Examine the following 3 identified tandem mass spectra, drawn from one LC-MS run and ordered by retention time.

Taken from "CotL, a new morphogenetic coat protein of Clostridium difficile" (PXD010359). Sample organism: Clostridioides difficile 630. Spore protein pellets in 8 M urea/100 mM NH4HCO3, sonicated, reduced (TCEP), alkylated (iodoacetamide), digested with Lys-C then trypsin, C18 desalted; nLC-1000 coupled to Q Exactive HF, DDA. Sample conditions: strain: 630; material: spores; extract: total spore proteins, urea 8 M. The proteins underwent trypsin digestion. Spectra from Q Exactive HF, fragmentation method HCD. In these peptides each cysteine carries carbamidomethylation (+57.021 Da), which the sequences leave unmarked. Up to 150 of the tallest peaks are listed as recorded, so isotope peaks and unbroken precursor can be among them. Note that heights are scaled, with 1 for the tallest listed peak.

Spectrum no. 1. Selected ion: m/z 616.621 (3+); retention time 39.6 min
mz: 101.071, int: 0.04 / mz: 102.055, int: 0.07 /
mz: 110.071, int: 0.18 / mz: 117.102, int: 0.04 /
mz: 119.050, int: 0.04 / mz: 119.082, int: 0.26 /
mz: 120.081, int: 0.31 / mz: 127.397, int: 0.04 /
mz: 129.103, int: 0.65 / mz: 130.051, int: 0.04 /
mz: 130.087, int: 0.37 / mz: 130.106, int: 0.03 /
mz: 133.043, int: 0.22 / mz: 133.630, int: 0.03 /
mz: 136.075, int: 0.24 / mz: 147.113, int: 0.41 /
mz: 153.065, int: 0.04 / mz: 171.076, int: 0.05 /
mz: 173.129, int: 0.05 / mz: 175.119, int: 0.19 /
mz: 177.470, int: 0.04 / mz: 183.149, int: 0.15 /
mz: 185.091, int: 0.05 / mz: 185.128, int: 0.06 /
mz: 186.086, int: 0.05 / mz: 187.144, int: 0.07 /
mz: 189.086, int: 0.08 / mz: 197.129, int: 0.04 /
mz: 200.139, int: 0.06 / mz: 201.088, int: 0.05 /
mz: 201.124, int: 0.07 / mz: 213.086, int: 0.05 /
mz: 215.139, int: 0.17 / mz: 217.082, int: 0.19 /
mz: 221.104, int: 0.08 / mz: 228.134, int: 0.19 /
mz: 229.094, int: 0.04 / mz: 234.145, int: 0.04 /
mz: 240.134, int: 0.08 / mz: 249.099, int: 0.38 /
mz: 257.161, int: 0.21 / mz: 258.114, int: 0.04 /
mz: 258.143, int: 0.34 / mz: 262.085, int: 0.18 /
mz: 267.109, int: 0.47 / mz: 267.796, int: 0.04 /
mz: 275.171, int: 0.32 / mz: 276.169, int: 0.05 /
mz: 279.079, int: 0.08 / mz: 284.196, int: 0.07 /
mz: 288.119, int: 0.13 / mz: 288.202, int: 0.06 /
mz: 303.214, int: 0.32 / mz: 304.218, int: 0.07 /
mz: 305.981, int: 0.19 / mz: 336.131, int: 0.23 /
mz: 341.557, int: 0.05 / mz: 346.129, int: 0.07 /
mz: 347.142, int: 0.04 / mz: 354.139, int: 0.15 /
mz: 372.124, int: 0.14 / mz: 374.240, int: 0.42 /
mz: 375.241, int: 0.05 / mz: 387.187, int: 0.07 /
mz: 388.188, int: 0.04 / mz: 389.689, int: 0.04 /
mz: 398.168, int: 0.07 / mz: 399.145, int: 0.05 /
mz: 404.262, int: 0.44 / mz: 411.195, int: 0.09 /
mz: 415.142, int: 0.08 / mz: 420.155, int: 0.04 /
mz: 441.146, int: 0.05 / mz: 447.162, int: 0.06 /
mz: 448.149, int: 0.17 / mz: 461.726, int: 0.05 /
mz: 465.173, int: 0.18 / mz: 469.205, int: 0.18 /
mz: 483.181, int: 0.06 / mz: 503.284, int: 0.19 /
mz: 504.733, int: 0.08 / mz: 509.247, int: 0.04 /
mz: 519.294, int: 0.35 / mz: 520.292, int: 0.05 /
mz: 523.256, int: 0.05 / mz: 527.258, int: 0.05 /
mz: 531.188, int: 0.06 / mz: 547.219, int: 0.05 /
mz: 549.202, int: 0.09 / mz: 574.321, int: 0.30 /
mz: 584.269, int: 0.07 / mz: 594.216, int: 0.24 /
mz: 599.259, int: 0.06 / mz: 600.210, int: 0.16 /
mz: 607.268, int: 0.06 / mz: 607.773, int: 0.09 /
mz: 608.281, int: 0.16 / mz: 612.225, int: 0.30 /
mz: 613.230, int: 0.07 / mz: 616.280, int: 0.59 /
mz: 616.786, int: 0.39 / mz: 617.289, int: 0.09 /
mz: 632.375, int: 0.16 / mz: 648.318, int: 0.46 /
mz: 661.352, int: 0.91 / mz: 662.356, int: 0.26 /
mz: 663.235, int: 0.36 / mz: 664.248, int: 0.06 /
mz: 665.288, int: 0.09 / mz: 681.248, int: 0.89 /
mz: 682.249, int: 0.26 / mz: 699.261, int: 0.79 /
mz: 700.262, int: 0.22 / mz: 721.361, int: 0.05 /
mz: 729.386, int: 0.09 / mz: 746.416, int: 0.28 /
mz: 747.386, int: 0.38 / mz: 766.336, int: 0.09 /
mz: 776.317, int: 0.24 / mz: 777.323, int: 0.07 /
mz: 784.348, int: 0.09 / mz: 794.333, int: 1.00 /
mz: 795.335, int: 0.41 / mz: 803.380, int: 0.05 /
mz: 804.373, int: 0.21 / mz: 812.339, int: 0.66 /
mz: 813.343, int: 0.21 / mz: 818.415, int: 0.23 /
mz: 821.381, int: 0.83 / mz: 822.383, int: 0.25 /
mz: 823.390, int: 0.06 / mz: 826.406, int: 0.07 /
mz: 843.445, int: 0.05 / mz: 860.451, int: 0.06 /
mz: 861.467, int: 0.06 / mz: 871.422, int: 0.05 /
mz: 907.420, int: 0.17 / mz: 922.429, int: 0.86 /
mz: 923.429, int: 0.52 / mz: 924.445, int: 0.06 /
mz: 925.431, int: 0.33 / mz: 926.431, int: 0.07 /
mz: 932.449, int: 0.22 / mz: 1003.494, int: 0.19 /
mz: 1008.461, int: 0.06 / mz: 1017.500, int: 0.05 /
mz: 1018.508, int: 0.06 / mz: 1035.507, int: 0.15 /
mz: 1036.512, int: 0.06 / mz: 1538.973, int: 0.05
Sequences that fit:
1) EHSEESILTCSAEVQK at M+1 [confident, 99%]
Calculated monoisotopic mass: 1845.8415 Da
Annotation:
- 101.07: Q immonium
- 102.06: a1
- 110.07: H immonium
- 129.10: y1-18
- 130.09: y1-17
- 130.11: y1-18 isotope
- 133.04: C(cam) immonium
- 147.11: y1
- 173.13: int. SI-28
- 187.14: int. LT-28
- 189.09: int. SE-28
- 197.13: int. LT-18
- 200.14: int. VQ-28
- 201.09: int. AE
- 201.12: int. SI
- 215.14: int. LT
- 217.08: int. SE
- 228.13: int. VQ
- 249.10: b2-18
- 257.16: y2-18
- 258.14: y2-17
- 262.09: int. TC
- 267.11: b2
- 275.17: y2
- 288.12: int. SAE
- 336.13: b3-18
- 354.14: b3
- 374.24: y3
- 375.24: y3 isotope
- 387.19: int. SAEV
- 388.19: int. SAEV isotope
- 411.20: y7^2
- 420.16: int. TCSA
- 448.15: int. CSAE
- 461.73: y8^2
- 465.17: b4-18
- 483.18: b4
- 503.28: y4
- 504.73: b9-18^2
- 509.25: y9-18^2
- 574.32: y5
- 594.22: b5-18
- 612.23: b5
- 613.23: b5 isotope
- 661.35: y6
- 662.36: y6 isotope
- 681.25: b6-18
- 682.25: b6-18 isotope
- 699.26: b6
- 700.26: b6 isotope
- 784.35: a7
- 794.33: b7-18
- 795.34: b7-18 isotope
- 803.38: y7-18
- 812.34: b7
- 813.34: b7 isotope
- 821.38: y7
- 822.38: y7 isotope
- 823.39: y7 2nd isotope
- 907.42: b8-18
- 922.43: y8
- 923.43: y8 isotope
- 925.43: b8
- 926.43: b8 isotope
- 1008.46: b9-18
- 1017.50: y9-18
- 1018.51: y9-18 isotope
- 1035.51: y9
- 1036.51: y9 isotope

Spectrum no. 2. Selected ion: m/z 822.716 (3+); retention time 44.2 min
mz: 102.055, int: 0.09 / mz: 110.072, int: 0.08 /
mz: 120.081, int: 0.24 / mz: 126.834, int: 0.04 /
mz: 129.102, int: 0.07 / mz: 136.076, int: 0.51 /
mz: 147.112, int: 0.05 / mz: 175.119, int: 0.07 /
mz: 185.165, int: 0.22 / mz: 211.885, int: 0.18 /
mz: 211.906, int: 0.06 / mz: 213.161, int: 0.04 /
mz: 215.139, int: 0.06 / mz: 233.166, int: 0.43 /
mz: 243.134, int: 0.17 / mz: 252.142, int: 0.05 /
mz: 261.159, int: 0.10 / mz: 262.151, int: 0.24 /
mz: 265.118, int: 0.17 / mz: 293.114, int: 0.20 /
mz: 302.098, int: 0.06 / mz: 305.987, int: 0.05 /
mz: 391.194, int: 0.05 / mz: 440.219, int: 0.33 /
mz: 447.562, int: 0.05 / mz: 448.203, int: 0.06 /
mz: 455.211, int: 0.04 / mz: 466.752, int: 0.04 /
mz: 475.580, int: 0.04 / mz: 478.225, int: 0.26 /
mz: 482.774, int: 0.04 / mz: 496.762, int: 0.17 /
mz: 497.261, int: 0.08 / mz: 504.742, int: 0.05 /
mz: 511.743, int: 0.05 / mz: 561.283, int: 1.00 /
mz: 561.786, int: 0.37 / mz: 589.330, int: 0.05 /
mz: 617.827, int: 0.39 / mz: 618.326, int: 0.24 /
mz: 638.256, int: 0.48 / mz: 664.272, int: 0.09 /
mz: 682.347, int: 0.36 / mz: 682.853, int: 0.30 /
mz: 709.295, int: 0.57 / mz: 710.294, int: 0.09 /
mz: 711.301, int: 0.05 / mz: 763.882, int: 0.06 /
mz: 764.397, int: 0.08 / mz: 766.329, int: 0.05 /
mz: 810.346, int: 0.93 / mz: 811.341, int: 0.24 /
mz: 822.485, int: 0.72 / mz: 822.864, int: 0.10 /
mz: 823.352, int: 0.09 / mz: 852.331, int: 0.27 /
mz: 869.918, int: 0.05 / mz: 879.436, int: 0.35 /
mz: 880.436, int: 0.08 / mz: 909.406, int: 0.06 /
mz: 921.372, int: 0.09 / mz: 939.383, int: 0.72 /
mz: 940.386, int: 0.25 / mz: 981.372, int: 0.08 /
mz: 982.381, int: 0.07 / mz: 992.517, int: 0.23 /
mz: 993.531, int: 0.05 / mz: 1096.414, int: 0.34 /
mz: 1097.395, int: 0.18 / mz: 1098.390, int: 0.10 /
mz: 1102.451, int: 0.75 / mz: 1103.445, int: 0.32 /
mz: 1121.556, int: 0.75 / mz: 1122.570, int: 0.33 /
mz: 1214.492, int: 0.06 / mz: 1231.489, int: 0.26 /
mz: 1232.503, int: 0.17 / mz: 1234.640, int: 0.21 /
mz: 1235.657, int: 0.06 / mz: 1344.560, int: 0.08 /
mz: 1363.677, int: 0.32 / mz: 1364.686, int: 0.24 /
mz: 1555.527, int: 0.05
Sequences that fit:
1) IVHREEDLELEYETACSESR at M+1 [confident, 99%]
Calculated monoisotopic mass: 2464.1176 Da
Annotation:
- 102.06: E immonium
- 110.07: H immonium
- 136.08: Y immonium
- 175.12: y1
- 185.17: a2
- 213.16: b2
- 215.14: int. LE-28
- 243.13: int. LE
- 262.15: y2
- 265.12: int. EY-28
- 293.11: int. EY
- 391.19: y3
- 440.22: b7^2
- 478.23: y4
- 496.76: b8^2
- 497.26: b8^2 isotope
- 561.28: b9^2
- 561.79: b9^2 isotope
- 617.83: b10^2
- 618.33: b10^2 isotope
- 638.26: y5
- 664.27: y11-17^2
- 682.35: b11^2
- 682.85: b11^2 isotope
- 709.30: y6
- 710.29: y6 isotope
- 711.30: y6 2nd isotope
- 763.88: b12^2
- 764.40: b6
- 810.35: y7
- 869.92: b14-18^2
- 879.44: b7
- 880.44: b7 isotope
- 921.37: y8-18
- 939.38: y8
- 940.39: y8 isotope
- 992.52: b8
- 1102.45: y9
- 1103.45: y9 isotope
- 1121.56: b9
- 1231.49: y10
- 1234.64: b10
- 1344.56: y11
- 1363.68: b11
- 1364.69: b11 isotope

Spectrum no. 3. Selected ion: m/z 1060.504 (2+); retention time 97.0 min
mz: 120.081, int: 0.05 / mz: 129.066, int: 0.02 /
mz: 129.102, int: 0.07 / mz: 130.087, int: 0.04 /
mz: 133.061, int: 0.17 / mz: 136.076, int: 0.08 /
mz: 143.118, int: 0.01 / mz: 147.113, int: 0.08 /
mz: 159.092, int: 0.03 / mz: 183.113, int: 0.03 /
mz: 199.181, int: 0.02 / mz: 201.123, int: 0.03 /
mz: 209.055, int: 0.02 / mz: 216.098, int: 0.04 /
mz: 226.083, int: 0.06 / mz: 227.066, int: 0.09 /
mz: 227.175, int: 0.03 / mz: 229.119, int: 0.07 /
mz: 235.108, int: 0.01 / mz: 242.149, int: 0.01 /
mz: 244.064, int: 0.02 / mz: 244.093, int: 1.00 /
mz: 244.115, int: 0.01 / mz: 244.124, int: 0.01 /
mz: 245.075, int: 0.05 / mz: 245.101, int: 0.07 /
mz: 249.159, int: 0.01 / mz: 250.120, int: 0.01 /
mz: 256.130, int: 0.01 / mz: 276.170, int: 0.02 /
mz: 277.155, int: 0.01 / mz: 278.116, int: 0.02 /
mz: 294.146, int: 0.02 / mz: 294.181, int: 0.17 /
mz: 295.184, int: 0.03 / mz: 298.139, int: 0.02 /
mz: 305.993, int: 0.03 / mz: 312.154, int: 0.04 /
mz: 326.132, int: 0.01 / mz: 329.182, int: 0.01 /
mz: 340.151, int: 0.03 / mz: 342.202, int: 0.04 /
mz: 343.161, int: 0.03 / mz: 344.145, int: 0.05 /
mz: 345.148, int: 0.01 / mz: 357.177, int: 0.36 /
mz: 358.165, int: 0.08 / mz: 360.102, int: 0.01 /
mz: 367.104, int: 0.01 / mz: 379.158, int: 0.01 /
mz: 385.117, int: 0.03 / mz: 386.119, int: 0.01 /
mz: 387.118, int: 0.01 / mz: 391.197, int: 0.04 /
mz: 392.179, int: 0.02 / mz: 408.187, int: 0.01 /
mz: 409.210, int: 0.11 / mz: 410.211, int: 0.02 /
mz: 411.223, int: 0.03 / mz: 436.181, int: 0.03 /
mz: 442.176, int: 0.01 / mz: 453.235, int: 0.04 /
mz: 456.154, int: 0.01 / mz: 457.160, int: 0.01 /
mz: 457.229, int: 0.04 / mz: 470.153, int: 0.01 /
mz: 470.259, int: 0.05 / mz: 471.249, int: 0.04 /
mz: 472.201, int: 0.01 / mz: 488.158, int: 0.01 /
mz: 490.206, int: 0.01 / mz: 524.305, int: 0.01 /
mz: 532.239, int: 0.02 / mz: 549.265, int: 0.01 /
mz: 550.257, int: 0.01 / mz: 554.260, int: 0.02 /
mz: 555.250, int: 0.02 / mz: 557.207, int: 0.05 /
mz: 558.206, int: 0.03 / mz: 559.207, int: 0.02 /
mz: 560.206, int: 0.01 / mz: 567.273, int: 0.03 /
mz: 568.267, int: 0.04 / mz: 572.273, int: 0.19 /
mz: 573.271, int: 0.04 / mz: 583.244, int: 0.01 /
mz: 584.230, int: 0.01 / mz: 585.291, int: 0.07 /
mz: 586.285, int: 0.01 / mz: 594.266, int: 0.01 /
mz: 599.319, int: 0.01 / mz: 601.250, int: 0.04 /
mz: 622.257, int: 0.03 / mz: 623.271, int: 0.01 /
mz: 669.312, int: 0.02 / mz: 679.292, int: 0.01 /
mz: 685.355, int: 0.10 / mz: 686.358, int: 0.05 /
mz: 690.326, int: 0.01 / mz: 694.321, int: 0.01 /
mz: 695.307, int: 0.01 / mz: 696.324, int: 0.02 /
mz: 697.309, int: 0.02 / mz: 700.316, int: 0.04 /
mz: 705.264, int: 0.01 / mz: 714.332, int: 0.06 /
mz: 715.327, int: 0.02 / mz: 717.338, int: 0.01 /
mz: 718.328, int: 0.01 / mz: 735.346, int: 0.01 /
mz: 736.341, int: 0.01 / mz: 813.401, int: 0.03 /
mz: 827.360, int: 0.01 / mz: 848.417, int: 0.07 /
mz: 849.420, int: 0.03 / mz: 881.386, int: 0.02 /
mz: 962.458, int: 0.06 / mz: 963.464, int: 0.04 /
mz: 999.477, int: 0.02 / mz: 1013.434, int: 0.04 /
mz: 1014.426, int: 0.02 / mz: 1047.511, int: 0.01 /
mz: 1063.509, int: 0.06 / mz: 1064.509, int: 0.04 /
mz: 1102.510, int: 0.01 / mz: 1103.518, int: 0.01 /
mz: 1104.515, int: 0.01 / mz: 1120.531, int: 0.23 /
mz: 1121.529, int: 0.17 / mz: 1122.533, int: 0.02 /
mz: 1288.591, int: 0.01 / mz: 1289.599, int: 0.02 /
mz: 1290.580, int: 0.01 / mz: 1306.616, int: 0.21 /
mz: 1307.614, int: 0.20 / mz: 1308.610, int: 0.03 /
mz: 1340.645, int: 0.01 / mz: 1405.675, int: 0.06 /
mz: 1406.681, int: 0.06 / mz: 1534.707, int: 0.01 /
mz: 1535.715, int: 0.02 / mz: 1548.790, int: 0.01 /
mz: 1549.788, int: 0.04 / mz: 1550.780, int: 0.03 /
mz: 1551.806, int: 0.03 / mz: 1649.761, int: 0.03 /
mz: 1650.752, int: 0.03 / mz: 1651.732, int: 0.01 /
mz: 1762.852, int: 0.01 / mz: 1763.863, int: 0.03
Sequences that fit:
1) DQILDEVWGTNYLYDFK at M+1 [confident, 99%]
Calculated monoisotopic mass: 2117.9946 Da
Annotation:
- 120.08: F immonium
- 129.10: y1-18
- 130.09: y1-17
- 136.08: Y immonium
- 147.11: y1
- 159.09: W immonium
- 199.18: int. IL-28
- 201.12: int. LD-28
- 216.10: a2
- 226.08: b2-18
- 227.07: b2-17
- 227.18: int. IL
- 229.12: int. LD
- 242.15: int. QI
- 244.09: b2
- 245.08: int. DE
- 250.12: int. NY-28
- 276.17: y2-18
- 277.16: y2-17
- 278.12: int. NY
- 294.18: y2
- 295.18: y2 isotope
- 329.18: a3
- 340.15: b3-17
- 342.20: int. ILD
- 344.15: int. DEV
- 345.15: int. DEV isotope
- 357.18: b3
- 379.16: int. TNY
- 391.20: y3-18
- 392.18: y3-17
- 409.21: y3
- 410.21: y3 isotope
- 436.18: int. GTNY
- 453.24: b4-17
- 457.23: int. LDEV
- 470.26: b4
- 554.26: y4-18
- 555.25: y4-17
- 567.27: b5-18
- 568.27: b5-17
- 572.27: y4
- 573.27: y4 isotope
- 585.29: b5
- 685.36: y5
- 686.36: y5 isotope
- 696.32: b6-18
- 697.31: b6-17
- 714.33: b6
- 813.40: b7
- 848.42: y6
- 849.42: y6 isotope
- 962.46: y7
- 963.46: y7 isotope
- 999.48: b8
- 1063.51: y8
- 1064.51: y8 isotope
- 1102.51: y9-18
- 1103.52: y9-18 isotope
- 1104.52: y9-18 2nd isotope
- 1120.53: y9
- 1121.53: y9 isotope
- 1122.53: y9 2nd isotope
- 1288.59: y10-18
- 1289.60: y10-17
- 1306.62: y10
- 1307.61: y10 isotope
- 1308.61: y10 2nd isotope
- 1405.68: y11
- 1406.68: y11 isotope
- 1534.71: y12
- 1535.72: y12 isotope
- 1649.76: y13
- 1650.75: y13 isotope
- 1762.85: y14
- 1763.86: y14 isotope